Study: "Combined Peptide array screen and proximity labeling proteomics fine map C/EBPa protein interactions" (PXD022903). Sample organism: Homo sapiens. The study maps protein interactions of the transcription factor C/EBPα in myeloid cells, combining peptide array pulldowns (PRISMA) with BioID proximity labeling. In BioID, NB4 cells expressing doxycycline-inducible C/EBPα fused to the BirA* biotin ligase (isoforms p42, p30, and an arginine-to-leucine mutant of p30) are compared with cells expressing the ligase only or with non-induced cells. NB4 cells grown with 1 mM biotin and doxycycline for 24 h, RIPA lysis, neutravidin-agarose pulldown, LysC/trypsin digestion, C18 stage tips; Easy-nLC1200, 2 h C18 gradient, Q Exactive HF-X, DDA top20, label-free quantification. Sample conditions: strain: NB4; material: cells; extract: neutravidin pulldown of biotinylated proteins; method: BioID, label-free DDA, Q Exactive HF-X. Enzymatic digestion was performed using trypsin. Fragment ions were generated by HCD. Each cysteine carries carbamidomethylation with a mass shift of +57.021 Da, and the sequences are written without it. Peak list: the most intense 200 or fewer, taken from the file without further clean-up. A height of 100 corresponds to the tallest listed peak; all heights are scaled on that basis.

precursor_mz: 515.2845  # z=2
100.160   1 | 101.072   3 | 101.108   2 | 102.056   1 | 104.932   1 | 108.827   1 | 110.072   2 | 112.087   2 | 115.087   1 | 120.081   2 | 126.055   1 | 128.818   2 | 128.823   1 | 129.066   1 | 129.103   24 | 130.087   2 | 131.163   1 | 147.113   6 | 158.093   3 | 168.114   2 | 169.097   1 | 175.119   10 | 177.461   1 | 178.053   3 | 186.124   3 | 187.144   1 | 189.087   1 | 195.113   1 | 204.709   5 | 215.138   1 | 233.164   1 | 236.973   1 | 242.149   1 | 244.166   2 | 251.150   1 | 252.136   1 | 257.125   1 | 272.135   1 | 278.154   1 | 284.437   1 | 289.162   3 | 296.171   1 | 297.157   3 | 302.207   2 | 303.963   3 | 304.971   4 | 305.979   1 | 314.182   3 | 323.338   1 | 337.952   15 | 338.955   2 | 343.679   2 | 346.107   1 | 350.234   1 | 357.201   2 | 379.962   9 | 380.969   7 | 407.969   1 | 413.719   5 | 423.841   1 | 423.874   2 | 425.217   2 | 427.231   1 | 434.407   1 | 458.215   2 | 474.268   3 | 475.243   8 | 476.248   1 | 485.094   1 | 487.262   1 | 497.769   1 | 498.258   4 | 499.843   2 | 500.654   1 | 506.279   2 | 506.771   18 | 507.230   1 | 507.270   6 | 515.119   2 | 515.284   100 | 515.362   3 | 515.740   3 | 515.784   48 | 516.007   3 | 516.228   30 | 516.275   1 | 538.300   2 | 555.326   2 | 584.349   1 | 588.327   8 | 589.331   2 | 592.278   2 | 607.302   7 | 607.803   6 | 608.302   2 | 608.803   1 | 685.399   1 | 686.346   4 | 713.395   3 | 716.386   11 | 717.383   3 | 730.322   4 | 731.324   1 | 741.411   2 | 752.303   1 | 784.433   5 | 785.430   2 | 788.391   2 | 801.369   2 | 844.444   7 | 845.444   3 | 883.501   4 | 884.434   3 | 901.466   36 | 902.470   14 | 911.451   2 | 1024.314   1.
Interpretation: KGQQLWNR
Confidence: 99%
Calculated mass: 1028.5516 Da | Precursor mass error: +2.8 ppm | Share of listed intensity explained: 58% | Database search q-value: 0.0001 | From protein: Leukocyte receptor cluster member 8 (LENG8, Q96PV6) | Taxon: Homo sapiens | Observed mass: 1028.554 Da
Fragment ions: 101.072 imm. Q, 101.108 a1, 112.087 imm. R-NH3, 158.093 y1-NH3, 168.114 b2-H2O, 169.097 b2-NH3, 175.119 y1, 186.124 b2, 242.149 int. QL, 257.125 int. QQ, 272.135 y2-NH3, 289.162 y2, 296.171 b3-H2O, 297.157 b3-NH3, 314.182 b3, 425.217 b4-NH3, 427.231 int. GQQL, 458.215 y3-NH3, 475.243 y3, 476.248 y3 isotope, 506.279 precursor-H2O++, 506.771 precursor-NH3++, 507.270 precursor-NH3++ isotope, 515.284 precursor++, 515.784 precursor++ isotope, 538.300 b5-NH3, 555.326 b5, 588.327 y4, 589.331 y4 isotope, 716.386 y5, 717.383 y5 isotope, 741.411 b6, 844.444 y6, 845.444 y6 isotope, 884.434 y7-NH3, 901.466 y7, 902.470 y7 isotope